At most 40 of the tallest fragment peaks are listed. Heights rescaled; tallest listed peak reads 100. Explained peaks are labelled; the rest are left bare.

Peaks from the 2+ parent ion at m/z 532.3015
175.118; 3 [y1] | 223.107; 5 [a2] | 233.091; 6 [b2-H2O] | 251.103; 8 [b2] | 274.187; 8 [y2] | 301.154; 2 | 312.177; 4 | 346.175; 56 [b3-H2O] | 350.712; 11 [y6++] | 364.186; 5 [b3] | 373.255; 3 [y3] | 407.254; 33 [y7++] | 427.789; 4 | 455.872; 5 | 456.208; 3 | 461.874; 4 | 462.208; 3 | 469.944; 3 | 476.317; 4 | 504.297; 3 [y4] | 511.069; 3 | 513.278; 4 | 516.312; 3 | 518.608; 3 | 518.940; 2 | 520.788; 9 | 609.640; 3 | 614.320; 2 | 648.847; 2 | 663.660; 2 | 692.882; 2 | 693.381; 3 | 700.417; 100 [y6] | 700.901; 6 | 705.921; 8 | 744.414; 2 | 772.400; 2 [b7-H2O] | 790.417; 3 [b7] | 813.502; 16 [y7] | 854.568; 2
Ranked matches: {"YSLPVMVVR": "firm"}
Modifications: none
Formula: C49H82N12O12S
Precursor mass error: -1.1 ppm
Intensity explained: 74%
Cleavages seen: 6 of 8
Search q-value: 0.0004

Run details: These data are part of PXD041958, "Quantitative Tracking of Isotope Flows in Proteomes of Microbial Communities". Chemoautotrophic acid mine drainage biofilms grown in laboratory bioreactors with (15NH4)2SO4 as nitrogen source; whole-cell protein extract digested and analysed by LC-MS/MS on an LTQ Orbitrap Velos with Orbitrap MS2. Experimental condition: organism: acid mine drainage microbial community; material: biofilm; time: time point 0; setting: laboratory bioreactor, 40 °C, aerobic. The digestion used trypsin. Instrument and fragmentation method: LTQ Orbitrap Velos, CID.